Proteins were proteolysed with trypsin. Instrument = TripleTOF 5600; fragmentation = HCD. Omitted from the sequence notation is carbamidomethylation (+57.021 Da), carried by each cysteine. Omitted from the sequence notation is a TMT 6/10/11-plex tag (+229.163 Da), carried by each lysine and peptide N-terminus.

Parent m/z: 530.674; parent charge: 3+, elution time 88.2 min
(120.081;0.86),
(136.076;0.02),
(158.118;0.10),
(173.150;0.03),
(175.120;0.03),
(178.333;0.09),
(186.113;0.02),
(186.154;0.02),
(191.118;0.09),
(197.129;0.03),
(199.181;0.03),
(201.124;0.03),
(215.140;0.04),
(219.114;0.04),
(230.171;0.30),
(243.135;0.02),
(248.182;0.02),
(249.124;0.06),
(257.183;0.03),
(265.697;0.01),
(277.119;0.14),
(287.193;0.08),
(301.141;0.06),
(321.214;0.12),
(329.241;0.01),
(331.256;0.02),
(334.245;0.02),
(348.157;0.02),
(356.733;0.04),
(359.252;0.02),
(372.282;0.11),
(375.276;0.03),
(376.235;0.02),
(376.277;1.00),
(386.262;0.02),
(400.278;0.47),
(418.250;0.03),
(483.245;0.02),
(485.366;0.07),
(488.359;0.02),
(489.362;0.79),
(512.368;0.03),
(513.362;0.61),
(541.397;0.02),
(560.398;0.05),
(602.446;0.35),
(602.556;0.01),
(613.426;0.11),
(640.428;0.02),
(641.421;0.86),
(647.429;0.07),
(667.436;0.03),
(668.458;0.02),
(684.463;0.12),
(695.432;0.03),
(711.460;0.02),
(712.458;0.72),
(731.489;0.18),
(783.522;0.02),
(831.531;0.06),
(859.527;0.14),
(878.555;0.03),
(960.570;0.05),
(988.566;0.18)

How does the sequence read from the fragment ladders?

Precursor (3+) at m/z 530.674: neutral mass 1589.000 Da.

y series, C-terminal residue first, counted from water plus a proton (19.018):
y1 376.277: +357.259 = K(+229.16)
y2 489.362: +113.085 = L/I
y3 602.446: +113.084 = L/I
y4 731.489: +129.043 = E
y5 878.555: +147.066 = F
Difference between MH+ and the last y ion: 711.45 = a gap, left open

b ladder, starting at 1.007 for a proton, read from the N-terminus:
b1 287.193: +286.186 = G with the terminal +229.16
b2 400.278: +113.085 = L/I
b3 513.362: +113.084 = L/I
b4 641.421: +128.059 = Q
b5 712.458: +71.037 = A
b6 859.527: +147.069 = F
b7 988.566: +129.039 = E
Remainder from the last b ion to MH+ minus water: 583.43 = a gap, left open

The spectrum matches GLLQAFELLK, whose calculated mass is 1588.996 Da. Note that the steps do not separate L from I.

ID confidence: 0.99
Fragment ions: y1 +K at 376.277 | y2 +L at 489.362 | y3 +L at 602.446 | y4 +E at 731.489 | y5 +F at 878.555 | b1 +G at 287.193 | b2 +L at 400.278 | b3 +L at 513.362 | b4 +Q at 641.421 | b5 +A at 712.458 | b6 +F at 859.527 | b7 +E at 988.566 | y1-NH3 at 359.252 | b5-NH3 at 695.432 | a2 at 372.282 | a3 at 485.366 | a4 at 613.426 | a5 at 684.463 | a6 at 831.531 | a7 at 960.570 | internal AF-CO at 191.118 | internal EL-CO at 215.140 | internal AF at 219.114 | internal EL at 243.135 | internal FE-CO at 249.124 | internal FE at 277.119 | internal AFE at 348.157 | immonium F at 120.081 | whole tag at 230.171